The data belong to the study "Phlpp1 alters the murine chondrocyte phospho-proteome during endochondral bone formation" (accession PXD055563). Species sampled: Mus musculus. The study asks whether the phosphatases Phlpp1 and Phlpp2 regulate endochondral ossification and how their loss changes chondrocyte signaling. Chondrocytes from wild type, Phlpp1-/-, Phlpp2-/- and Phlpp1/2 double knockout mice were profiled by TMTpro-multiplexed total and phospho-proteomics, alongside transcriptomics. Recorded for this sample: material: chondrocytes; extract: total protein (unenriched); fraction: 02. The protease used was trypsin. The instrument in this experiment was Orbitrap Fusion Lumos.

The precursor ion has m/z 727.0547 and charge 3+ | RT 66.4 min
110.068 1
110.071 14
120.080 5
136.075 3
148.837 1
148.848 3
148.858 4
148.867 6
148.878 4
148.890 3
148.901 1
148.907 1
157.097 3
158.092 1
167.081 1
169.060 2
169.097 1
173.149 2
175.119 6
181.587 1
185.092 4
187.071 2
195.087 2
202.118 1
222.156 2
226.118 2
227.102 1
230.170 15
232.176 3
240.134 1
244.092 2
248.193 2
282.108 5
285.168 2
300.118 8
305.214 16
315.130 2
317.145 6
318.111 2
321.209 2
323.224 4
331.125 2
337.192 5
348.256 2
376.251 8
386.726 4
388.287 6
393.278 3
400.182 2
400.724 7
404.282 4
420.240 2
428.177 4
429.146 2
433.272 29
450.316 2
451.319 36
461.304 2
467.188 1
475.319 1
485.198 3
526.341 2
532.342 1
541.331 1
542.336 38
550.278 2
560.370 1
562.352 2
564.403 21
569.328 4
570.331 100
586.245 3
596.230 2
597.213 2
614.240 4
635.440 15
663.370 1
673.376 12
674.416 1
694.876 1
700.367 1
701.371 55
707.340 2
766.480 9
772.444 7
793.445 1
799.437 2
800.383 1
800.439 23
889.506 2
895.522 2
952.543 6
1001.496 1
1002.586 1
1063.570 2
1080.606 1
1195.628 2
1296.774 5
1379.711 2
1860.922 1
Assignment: [+304.2071]-AGHMVPSDQGEMALK[+304.2071] (0.99)
Elemental formula: C81[13C]14H157N21[15N]4O28S2
Share of listed intensity explained: 74%
Bond coverage: 13 of 14
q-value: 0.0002
Taxon: Mus musculus
Observed mass: 2178.142 Da
Peak identities: 451.319: y(1); 564.403: y(2); 635.440: y(3); 766.480: y(4); 895.522: y(5); 952.543: y(6); 1080.606: y(7); 1195.628: y(8); 1379.711: y(10); 376.251: b(1); 433.272: b(2); 570.331: b(3); 701.371: b(4); 800.439: b(5); 400.724: b(5)²⁺; 550.278: b(8)²⁺; 707.340: b(11)²⁺; 1063.570: y(7)-NH3; 348.256: a(1); 542.336: a(3); 673.376: a(4); 772.444: a(5); 157.097: internal-PS-CO; 167.081: internal-PS-H2O; 169.060: internal-GE-H2O; 185.092: internal-PS; 187.071: internal-GE; 195.087: internal-GH; 244.092: internal-DQ; 282.108: internal-PSD-H2O; 300.118: internal-PSD; 315.130: internal-QGE; 318.111: internal-GEM; 331.125: internal-SDQ; 428.177: internal-PSDQ; 485.198: internal-PSDQG; 614.240: internal-PSDQGE; 110.071: imm H; 305.214: whole tag